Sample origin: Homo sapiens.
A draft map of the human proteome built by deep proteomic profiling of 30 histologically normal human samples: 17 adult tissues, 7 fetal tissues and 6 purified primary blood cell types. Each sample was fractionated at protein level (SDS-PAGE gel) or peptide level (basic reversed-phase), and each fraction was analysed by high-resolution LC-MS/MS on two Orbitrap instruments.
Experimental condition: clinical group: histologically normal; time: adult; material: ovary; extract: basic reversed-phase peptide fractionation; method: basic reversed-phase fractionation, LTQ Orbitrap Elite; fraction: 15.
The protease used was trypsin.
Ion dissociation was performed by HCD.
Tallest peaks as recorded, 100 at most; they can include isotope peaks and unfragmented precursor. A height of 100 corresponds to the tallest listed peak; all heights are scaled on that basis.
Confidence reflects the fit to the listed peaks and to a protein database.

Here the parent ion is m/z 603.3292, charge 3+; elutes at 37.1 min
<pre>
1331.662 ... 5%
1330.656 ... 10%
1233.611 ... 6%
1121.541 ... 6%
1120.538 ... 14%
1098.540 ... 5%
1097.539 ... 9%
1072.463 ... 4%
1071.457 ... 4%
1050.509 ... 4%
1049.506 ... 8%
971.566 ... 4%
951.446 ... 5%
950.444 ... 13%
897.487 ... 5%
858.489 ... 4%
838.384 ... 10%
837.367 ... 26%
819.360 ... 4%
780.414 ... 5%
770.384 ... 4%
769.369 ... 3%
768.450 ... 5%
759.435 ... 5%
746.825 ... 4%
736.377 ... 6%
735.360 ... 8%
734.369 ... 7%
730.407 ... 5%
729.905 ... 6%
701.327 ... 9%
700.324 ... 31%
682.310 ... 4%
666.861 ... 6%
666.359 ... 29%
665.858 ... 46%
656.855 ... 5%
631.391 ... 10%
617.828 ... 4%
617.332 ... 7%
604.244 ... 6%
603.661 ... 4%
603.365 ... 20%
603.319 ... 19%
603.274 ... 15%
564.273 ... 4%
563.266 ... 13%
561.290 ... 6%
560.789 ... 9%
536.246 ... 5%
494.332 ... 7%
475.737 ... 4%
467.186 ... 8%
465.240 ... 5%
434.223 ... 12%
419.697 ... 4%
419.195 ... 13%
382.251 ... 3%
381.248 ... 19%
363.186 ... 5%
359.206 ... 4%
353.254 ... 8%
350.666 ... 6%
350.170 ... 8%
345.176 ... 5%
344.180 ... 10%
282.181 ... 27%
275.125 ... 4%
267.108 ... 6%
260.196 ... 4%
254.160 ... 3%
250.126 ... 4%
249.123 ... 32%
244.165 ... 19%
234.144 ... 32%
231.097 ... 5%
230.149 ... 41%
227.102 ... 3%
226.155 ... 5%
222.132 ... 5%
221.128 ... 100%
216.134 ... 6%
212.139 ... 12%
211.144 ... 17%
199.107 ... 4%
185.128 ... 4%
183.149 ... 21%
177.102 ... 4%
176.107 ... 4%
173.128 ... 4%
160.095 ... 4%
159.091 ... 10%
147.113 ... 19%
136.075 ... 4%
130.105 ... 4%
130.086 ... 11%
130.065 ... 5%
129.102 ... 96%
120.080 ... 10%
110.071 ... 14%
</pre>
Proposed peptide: TFTKPLAVIHHEAESK (high)
Modifications: none
Chemical formula: C82H130N22O24
Mass error: +1.6 ppm
Intensity explained: 68%
Backbone bonds with an ion: 14 of 15
Taxon: Homo sapiens
Observed mass: 1806.966 Da
Stretches of unproven order: T1-F2
Matched peaks:
immonium H: 110.071
immonium F: 120.080
y(1)-H2O: 129.102
y(1)-NH3: 130.086
y(1)-H2O M+1: 130.105
y(1): 147.113
internal-PL-CO: 183.149
internal-LA: 185.128
internal-PL: 211.144
internal-TK-H2O: 212.139
y(2)-H2O: 216.134
a(2): 221.128
a(2) M+1: 222.132
internal-KP: 226.155
internal-TK: 230.149
y(2): 234.144
b(2): 249.123
b(2) M+1: 250.126
internal-HE: 267.108
internal-HH: 275.125
internal-PLA: 282.181
y(3)-H2O: 345.176
b(3): 350.170
y(6)++: 350.666
y(3): 363.186
internal-PLAV: 381.248
internal-PLAV M+1: 382.251
y(7)++: 419.195
y(7)++ M+1: 419.697
y(4): 434.223
internal-HEAE: 467.186
y(8)++: 475.737
internal-PLAVI: 494.332
y(10)++: 560.789
y(10)++ M+1: 561.290
y(5): 563.266
y(5) M+1: 564.273
y(11)++: 617.332
y(11)++ M+1: 617.828
internal-PLAVIH: 631.391
y(12)-H2O++: 656.855
y(12)++: 665.858
y(12)++ M+1: 666.359
y(12)++ M+2: 666.861
y(6)-H2O: 682.310
y(6): 700.324
y(6) M+1: 701.327
y(13)++: 729.905
y(13)++ M+1: 730.407
b(7): 759.435